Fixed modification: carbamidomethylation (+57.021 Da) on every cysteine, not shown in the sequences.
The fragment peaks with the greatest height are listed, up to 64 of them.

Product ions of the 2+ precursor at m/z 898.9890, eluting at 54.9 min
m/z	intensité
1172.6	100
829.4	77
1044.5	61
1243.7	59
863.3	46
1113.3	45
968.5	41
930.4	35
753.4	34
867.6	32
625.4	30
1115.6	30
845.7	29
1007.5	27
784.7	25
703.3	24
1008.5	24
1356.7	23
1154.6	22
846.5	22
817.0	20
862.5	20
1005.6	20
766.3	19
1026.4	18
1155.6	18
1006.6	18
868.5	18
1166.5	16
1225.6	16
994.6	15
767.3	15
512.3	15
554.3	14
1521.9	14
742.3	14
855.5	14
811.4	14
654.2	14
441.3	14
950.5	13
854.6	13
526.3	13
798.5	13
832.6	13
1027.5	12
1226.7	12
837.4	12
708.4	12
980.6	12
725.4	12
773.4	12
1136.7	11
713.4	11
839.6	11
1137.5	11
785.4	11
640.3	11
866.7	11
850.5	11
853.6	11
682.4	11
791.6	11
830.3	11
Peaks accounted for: 1172.6 y11+, 829.4 y7+, 1044.5 y9+, 1243.7 y12+, 968.5 b10+, 930.4 y8+, 753.4 b8+, 867.6 b9+, 625.4 b6+, 1115.6 y10+, 1356.7 y13+, 1154.6 y11-H2O+, 868.5 b9+ 13C, 1225.6 y12-H2O+, 554.3 b5+, 1521.9 b15+, 811.4 y7-H2O+, 441.3 b4+, 950.5 b10-H2O+, 526.3 a5+, 1226.7 y12-H2O+ 13C, 850.5 b9-NH3+, 682.4 b7+, 830.3 y7+ 13C
Interpretation: LVEVIAGANTPDELVEK
Match probability: 99%
Mods: none
Precursor error: +3.7 ppm
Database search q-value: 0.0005
Residues the ladder does not order: L1-V4, P11-V15, E16-K17

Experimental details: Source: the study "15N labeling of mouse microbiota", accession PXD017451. Sample conditions: organism: Mus musculus gut microbiota; material: stool; treatment: 15N-labelled diet; mixture: labelled sample plus unlabelled day 0 reference. The proteins underwent trypsin digestion. Setup: LTQ Orbitrap Elite, CID. Expect fragment mass errors of up to 0.5 m/z.